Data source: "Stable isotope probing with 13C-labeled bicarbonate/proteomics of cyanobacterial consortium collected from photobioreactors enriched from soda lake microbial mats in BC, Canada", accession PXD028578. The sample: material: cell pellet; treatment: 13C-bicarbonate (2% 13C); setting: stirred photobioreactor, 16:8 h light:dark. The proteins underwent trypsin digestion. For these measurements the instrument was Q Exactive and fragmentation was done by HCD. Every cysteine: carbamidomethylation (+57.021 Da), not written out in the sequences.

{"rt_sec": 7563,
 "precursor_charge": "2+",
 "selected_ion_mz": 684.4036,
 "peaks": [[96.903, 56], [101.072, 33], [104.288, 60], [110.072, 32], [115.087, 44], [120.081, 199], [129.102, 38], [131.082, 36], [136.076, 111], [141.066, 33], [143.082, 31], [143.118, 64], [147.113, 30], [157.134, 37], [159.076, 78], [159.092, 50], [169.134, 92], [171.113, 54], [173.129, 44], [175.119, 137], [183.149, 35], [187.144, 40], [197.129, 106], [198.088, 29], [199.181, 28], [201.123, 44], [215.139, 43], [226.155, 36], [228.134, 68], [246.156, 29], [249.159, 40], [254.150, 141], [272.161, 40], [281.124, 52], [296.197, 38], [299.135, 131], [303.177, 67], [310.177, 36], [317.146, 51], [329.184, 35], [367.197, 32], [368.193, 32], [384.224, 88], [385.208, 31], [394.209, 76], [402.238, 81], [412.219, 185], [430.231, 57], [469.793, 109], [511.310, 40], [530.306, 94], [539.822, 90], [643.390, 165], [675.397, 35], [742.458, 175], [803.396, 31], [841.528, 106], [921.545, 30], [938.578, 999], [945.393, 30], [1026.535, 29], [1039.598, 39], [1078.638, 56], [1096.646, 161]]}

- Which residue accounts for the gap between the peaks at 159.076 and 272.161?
  The peaks are 113.085 apart, matching leucine or isoleucine (L/I) with residue mass 113.084.

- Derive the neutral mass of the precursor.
  M = (m/z − 1.00728) × 2 = 1366.793 Da.

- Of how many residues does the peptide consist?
  Residue count: 13.

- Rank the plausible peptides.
  GTIGTPVVLQVQR (very high)

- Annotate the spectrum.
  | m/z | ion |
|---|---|
| 938.578 | y8 |
| 412.219 | b5-H2O |
| 742.458 | y6 |
| 643.390 | y5 |
| 1096.646 | y10 |
| 254.150 | b3-H2O |
| 175.119 | y1 |
| 469.793 | y8²⁺ |
| 841.528 | y7 |
| 197.129 | internal-PV |
| 530.306 | y4 |
| 169.134 | internal-PV-CO |
| 539.822 | y10-H2O²⁺ |
| 402.238 | a5 |
| 159.076 | b2 |
| 228.134 | internal-QV |
| 303.177 | y2 |
| 143.118 | internal-IG-CO |
| 430.231 | b5 |
| 1078.638 | y10-H2O |
| 171.113 | internal-IG |
| 215.139 | internal-TI |
| 511.310 | y9-H2O²⁺ |
| 187.144 | internal-TI-CO |
| 272.161 | b3 |
| 296.197 | internal-PVV |
| 131.082 | a2 |
| 675.397 | p-H2O²⁺ |
| 329.184 | b4 |
| 141.066 | b2-H2O |
| 101.072 | imm(Q) |
| 921.545 | y8-NH3 |

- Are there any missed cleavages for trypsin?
  Missed cleavages: none.

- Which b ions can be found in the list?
  b2, b3, b4 and b5.